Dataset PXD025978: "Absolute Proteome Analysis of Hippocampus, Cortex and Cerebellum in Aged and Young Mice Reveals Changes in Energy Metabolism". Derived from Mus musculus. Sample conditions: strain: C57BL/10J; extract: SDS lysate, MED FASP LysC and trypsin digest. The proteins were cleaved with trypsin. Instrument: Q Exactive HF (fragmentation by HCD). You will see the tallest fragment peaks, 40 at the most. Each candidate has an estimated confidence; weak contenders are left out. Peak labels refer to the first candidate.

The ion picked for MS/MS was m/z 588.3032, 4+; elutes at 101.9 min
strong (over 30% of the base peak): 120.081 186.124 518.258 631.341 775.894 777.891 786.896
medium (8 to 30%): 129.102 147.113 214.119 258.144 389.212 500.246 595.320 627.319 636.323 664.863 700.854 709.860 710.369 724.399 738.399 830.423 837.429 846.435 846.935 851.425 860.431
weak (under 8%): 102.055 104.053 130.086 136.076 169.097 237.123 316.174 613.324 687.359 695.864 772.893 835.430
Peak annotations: 147.11 [y1 +K], 389.21 [y3 +NQ], 518.26 [y4 +E], 631.34 [y5 +L], 316.17 [y5(2+)], 835.43 [y7 +GF], 636.32 [b10(2+)], 709.86 [b11(2+) +F], 786.90 [b13(2+) +PG], 860.43 [b14(2+) +F], 129.10 [y1-H2O], 130.09 [y1-NH3], 258.14 [y2-NH3], 500.25 [y4-H2O], 595.32 [b5-H2O], 627.32 [b10-H2O(2+)], 700.85 [b11-H2O(2+)], 777.89 [b13-H2O(2+)], 851.43 [b14-H2O(2+)], 102.06 [a1], 104.05 [Imm-M], 120.08 [Imm-F], 710.37 [b11(2+) M+1]
Call: EDLRVLMEREFPGFLENQK
Confidence: 99%
Precursor error: +2.1 ppm
Matched intensity: 67%
Backbone bonds with an ion: 8 of 18
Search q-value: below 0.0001
Protein: Protein S100-A10 (S100a10, P08207)
Order not fixed by the main ion series: E1-E10, N17-Q18